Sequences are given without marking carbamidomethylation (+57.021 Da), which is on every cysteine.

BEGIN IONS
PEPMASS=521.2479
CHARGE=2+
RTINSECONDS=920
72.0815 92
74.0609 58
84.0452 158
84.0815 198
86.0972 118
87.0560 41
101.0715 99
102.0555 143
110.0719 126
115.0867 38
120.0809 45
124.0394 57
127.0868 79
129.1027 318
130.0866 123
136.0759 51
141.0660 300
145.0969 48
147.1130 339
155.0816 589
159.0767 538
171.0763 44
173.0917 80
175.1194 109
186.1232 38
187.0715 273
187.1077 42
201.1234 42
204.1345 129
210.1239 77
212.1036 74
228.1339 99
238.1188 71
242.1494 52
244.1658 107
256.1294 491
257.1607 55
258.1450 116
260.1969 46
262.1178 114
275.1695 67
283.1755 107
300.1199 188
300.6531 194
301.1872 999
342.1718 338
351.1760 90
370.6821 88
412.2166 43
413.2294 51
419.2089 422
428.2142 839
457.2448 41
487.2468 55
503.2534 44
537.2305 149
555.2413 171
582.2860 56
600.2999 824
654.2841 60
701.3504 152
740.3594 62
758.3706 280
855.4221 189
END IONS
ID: GEPGTP[Oxidation]GEPGK
Confidence: high
Modified residues: oxidation on P6
Formula: C43H68N12O18
Calculated mass: 1040.4775 Da
Bond coverage: 8 of 10
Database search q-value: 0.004
Protein match: Nematode cuticle collagen N-terminal domain-containing protein (dpy-4, O62432)
Measured neutral mass: 1040.481 Da
Ions assigned: 74.0609 = imm(T), 84.0452 = imm(E-H2O), 84.0815 = imm(K-NH3), 102.0555 = imm(E), 127.0868 = int. PG-CO, 129.1027 = y1-H2O, 130.0866 = y1-NH3, 147.1130 = y1, 155.0816 = int. PG, 159.0767 = a2, 171.0763 = int. P[Oxidation]G, 186.1232 = y2-H2O, 187.0715 = b2, 187.1077 = y2-NH3, 204.1345 = y2, 256.1294 = a3, 283.1755 = y3-H2O, 300.1199 = int. P[Oxidation]GE, 300.6531 = y6^2, 301.1872 = y3, 342.1718 = y7-H2O^2, 351.1760 = y7^2, 370.6821 = y8-H2O^2, 412.2166 = y4-H2O, 419.2089 = y9-H2O^2, 428.2142 = y9^2, 487.2468 = y5, 537.2305 = b6-H2O, 555.2413 = b6, 582.2860 = y6-H2O, 600.2999 = y6, 701.3504 = y7, 740.3594 = y8-H2O, 758.3706 = y8, 855.4221 = y9

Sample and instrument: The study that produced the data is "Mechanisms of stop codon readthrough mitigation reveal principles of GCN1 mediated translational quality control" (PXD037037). Organisms in this study: Caenorhabditis elegans and Homo sapiens. Enzyme used for proteolysis: trypsin. Fragmentation by HCD; spectra measured on Q Exactive HF.